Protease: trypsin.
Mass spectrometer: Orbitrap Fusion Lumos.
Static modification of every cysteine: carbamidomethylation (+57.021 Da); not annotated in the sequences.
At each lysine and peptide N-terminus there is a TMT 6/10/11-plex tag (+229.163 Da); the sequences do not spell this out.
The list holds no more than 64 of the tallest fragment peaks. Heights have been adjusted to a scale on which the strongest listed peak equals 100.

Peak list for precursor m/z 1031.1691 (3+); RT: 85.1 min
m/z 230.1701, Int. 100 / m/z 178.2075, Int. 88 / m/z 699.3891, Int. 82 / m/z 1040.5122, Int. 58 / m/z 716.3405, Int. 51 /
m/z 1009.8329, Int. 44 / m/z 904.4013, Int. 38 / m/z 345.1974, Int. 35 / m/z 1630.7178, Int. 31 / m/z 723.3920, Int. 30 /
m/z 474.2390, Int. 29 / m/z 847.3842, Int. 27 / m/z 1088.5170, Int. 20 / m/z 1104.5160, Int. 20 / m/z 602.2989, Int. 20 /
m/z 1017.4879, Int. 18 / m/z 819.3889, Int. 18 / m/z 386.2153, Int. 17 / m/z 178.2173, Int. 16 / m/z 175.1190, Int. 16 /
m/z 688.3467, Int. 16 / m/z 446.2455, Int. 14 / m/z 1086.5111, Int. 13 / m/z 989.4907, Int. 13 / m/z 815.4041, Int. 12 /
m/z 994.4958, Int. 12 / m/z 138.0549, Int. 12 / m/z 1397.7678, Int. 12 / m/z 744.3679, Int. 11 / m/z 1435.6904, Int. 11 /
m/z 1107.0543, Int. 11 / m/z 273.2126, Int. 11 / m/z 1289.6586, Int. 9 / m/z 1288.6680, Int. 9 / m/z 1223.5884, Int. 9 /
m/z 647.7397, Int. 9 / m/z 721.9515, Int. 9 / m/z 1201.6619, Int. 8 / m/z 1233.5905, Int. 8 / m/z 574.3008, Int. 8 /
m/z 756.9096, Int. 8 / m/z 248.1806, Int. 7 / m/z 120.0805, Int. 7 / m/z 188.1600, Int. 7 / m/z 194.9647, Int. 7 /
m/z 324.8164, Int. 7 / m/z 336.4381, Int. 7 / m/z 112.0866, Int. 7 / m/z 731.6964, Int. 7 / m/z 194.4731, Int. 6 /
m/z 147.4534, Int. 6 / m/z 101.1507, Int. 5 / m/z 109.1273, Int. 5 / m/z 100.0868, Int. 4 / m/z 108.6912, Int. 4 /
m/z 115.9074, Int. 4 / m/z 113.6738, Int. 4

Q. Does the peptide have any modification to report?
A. Yes, it has oxidation on M21.

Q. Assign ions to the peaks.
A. y1 175.1190 | b1 345.1974 | b2 474.2390 | b3 602.2989 | b4 716.3405 | b5 847.3842 | b6 904.4013 | b7 1017.4879 | b8 1104.5160 | b12 1630.7178 | b13^2 994.4958 | b15^2 1107.0543 | y3-CH4SO 386.2153 | y6-CH4SO 744.3679 | y7-CH4SO 815.4041 | y9-CH4SO 1040.5122 | y10-CH4SO 1397.7678 | b8-H2O 1086.5111 | b9-H2O 1233.5905 | a2 446.2455 | a3 574.3008 | a4 688.3467 | a5 819.3889 | a7 989.4907 | prec-CH4SO^3 1009.8329 | immonium R-NH3 112.0866 | immonium F 120.0805 | cleaved tag 230.1701

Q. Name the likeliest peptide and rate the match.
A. DEQNMGLSFYTDKPQATQEQM[+15.9949]R
Posterior probability: 99%

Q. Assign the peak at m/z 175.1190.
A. The peak at m/z 175.1190 is y1: the last residue (R), charge 1+.

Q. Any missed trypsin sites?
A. It has none.